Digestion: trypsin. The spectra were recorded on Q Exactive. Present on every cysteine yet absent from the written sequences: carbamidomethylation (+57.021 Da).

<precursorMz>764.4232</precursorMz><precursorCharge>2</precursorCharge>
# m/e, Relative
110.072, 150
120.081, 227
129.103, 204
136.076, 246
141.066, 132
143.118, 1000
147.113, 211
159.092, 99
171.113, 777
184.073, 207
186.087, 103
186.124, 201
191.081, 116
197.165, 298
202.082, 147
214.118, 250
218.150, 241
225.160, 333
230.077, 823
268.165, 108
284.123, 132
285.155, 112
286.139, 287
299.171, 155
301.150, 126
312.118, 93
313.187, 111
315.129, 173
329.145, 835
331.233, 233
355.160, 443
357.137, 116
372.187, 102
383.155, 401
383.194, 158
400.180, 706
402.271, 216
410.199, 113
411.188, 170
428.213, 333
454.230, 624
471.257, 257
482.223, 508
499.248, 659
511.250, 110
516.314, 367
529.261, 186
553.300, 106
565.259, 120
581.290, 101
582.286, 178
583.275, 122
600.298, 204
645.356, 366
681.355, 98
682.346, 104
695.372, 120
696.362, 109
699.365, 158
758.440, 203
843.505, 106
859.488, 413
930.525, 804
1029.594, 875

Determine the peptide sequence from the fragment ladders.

A neutral mass of 1526.832 Da follows from the precursor at m/z 764.4232 with charge 2+.

y ions in order from the C-terminus, measured from water plus a proton (19.018):
y1 147.113: +128.095 = K
y2 218.150: +71.037 = A
y3 331.233: +113.083 = L/I
y4 402.271: +71.038 = A
y5 516.314: +114.043 = N
y6 645.356: +129.042 = E
y7 758.440: +113.084 = L/I
y8 859.488: +101.048 = T
y9 930.525: +71.037 = A
y10 1029.594: +99.069 = V
From the end of the y ladder to the whole peptide (MH+): 498.25 = residues left unassigned

b series, N-terminal residue first, counted from a proton (1.007):
b2 171.113: +170.106 = a gap consistent with A + V, or G + L/I
b3 286.139: +115.026 = D
b4 400.180: +114.041 = N
b5 499.248: +99.068 = V

Together the steps give <gap 170.106>DNVVATLENALAK, with each open stretch written as its mass. Leu and Ile weigh the same, so both are written L.

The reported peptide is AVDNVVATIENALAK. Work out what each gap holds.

AV accounts for the 170.106 gap (calc. 170.106).
Peptide mass: 1526.830 Da (calculated).

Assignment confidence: 99%
Peak assignments:
* 147.113 = y1 +K
* 218.150 = y2 +A
* 331.233 = y3 +L
* 402.271 = y4 +A
* 516.314 = y5 +N
* 645.356 = y6 +E
* 758.440 = y7 +I
* 859.488 = y8 +T
* 930.525 = y9 +A
* 1029.594 = y10 +V
* 171.113 = b2 +AV
* 286.139 = b3 +D
* 400.180 = b4 +N
* 499.248 = b5 +V
* 129.103 = y1-H2O
* 383.155 = b4-NH3
* 482.223 = b5-NH3
* 581.290 = b6-NH3
* 143.118 = a2
* 372.187 = a4
* 471.257 = a5
* 186.087 = int(NA)
* 186.124 = int(NV-CO)
* 202.082 = int(DN-CO)
* 214.118 = int(NV)
* 230.077 = int(DN)
* 299.171 = int(NAL)
* 313.187 = int(NVV)
* 315.129 = int(ENA)
* 329.145 = int(VDN)
* 428.213 = int(VDNV)